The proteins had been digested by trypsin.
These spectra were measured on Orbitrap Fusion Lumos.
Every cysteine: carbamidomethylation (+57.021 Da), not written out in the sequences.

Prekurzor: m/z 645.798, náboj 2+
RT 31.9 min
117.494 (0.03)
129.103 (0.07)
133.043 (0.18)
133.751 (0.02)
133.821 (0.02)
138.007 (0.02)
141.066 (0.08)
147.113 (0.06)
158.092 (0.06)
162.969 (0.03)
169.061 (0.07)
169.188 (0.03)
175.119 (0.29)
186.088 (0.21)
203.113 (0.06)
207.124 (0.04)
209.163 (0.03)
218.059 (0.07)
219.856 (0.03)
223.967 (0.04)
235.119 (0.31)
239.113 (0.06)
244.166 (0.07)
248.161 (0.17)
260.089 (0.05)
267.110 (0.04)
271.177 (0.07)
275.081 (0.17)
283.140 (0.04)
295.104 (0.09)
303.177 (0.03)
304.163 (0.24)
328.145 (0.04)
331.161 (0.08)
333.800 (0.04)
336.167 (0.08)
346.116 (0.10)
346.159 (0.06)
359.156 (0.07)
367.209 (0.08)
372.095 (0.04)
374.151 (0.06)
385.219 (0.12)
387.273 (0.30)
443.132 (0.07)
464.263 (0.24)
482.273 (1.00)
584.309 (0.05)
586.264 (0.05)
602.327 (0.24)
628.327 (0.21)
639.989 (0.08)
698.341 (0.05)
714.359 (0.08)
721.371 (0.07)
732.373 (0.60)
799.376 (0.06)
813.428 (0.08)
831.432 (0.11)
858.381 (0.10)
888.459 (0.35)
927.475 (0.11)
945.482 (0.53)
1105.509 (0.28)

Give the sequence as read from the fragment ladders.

Since the precursor at m/z 645.798 has charge 2+, its neutral mass is 1289.581 Da.

y-ion series, C-terminus onward, starting at 19.018 (water plus a proton):
y1 147.113: +128.095 = K
y2 248.161: +101.048 = T
y3 385.219: +137.058 = H
y4 482.273: +97.054 = P
y6 732.373: +250.100 = a gap (could be S + Y, in either order)
y7 831.432: +99.059 = V
y8 888.459: +57.027 = G
y9 945.482: +57.023 = G
y10 1105.509: +160.027 = C(+57.02)
Interval from the last y ion to the full peptide (MH+): 185.08 = a gap (could be A + N, or G + Q, in either order)

b-ion ladder, read starting at the N-terminus, from a single proton (1.007):
b2 186.088: +185.081 = a gap (could be A + N, or G + Q, in either order)
b3 346.116: +160.028 = C(+57.02)

Reading, N- to C-terminus: (185.081 Da)CGGV(250.100 Da)PHTK (unresolved stretches are given as masses).

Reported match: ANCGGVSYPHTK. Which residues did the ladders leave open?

- AN: calculated 185.080, observed 185.081
- SY: calculated 250.095, observed 250.100
Total: 1289.582 Da calculated, 1289.581 Da from the precursor.

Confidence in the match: near certain, 99%
Interpreted peaks: 482.273 -> y4, 732.373 -> y6, 945.482 -> y9, 888.459 -> y8, 235.119 -> int(PH), 1105.509 -> y10, 464.263 -> y4-H2O, 186.088 -> b2, 133.043 -> imm. C(cam), 248.161 -> y2, 275.081 -> int(NC), 385.219 -> y3, 927.475 -> y9-H2O, 831.432 -> y7, 346.116 -> b3, 367.209 -> y3-H2O, 813.428 -> y7-H2O, 714.359 -> y6-H2O, 336.167 -> int(PHT), 129.103 -> y1-H2O, 218.059 -> int(CG), 169.061 -> b2-NH3, 443.132 -> b5-NH3, 374.151 -> int(CGGV), 147.113 -> y1, 158.092 -> a2, 239.113 -> int(HT), 207.124 -> int(PH-CO)